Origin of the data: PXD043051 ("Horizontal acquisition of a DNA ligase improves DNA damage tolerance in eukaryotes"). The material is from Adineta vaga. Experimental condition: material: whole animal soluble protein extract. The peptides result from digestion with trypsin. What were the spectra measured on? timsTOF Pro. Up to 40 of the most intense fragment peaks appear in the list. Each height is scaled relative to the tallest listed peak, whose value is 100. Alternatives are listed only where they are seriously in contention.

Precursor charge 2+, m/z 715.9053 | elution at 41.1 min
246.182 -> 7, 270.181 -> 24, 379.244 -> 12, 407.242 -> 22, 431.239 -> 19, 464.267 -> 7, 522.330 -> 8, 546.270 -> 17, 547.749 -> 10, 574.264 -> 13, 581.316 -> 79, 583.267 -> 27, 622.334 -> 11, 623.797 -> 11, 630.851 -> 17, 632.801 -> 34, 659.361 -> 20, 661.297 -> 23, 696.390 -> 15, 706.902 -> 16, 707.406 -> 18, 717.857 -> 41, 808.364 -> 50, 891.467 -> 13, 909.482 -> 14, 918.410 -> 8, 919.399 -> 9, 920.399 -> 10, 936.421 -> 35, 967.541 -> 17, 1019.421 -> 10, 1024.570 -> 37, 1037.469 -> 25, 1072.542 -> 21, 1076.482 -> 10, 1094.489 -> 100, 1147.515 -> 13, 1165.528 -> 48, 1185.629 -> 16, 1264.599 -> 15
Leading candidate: IGVHGGTLSSYIVK
Reliability: 99%
Modifications: none
Formula: C65H107N17O19
Theoretical neutral mass: 1429.7929 Da
Precursor error: +2.2 ppm
Intensity explained: 41%
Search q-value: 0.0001
Measured neutral mass: 1429.796 Da
Ion assignments: 581.316: y11^2, 1024.570: y10, 270.181: b3, 407.242: b4, 1072.542: b11, 659.361: y13^2, 707.406: parent-18^2 isotope, 967.541: y9, 630.851: y12^2, 706.902: parent-18^2, 1185.629: b12, 696.390: y6, 909.482: b10, 891.467: b10-18, 379.244: a4, 622.334: b7, 522.330: y4, 464.267: b5, 246.182: y2